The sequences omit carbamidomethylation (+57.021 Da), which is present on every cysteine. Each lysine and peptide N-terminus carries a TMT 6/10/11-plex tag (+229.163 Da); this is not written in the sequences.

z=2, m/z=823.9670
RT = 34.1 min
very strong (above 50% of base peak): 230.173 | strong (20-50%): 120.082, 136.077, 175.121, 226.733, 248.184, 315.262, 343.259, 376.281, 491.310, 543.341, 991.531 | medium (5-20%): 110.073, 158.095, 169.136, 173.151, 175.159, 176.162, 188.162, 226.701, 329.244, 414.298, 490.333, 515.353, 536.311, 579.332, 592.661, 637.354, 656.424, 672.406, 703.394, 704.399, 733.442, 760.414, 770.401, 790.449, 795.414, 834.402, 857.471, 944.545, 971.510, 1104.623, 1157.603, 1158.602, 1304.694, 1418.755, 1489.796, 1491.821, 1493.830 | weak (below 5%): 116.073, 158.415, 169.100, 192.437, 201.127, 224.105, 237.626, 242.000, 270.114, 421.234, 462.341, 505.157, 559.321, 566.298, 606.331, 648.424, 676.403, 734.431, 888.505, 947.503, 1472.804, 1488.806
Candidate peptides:
  IFWGGPGPN[Deamidated]DK - secure, 99%
Modified residues: deamidation on N9; Chemical formula: C72[13C]8H117N15[15N]2O20; Theoretical neutral mass: 1645.8870 Da; Precursor error: +19.7 ppm; Explained intensity: 44%; Backbone bonds with an ion: 10 of 10; Neutral mass: 1645.919 Da; Order taken from the database: none
Peak identities: y1 +K at 376.28; y2 +D at 491.31; y3 +N[Deamidated] at 606.33; y4 +P at 703.39; y5 +G at 760.41; y6 +P at 857.47; y8 +GG at 971.51; y9 +W at 1157.60; y10 +F at 1304.69; b1 +I at 343.26; b2 +F at 490.33; b3 +W at 676.40; b4 +G at 733.44; b5 +G at 790.45; b7 +PG at 944.55; a1 at 315.26; a2 at 462.34; a3 at 648.42; int(GPN[Deamidated]) at 270.11; immonium F at 120.08; whole tag at 230.17; y9 iso1 at 1158.60

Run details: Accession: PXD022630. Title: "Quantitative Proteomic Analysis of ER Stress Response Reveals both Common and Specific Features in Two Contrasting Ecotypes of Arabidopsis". Sampled organism(s): Arabidopsis thaliana. Recorded for this sample: material: whole seedlings. The peptides result from digestion with trypsin. Setup: Q Exactive, HCD.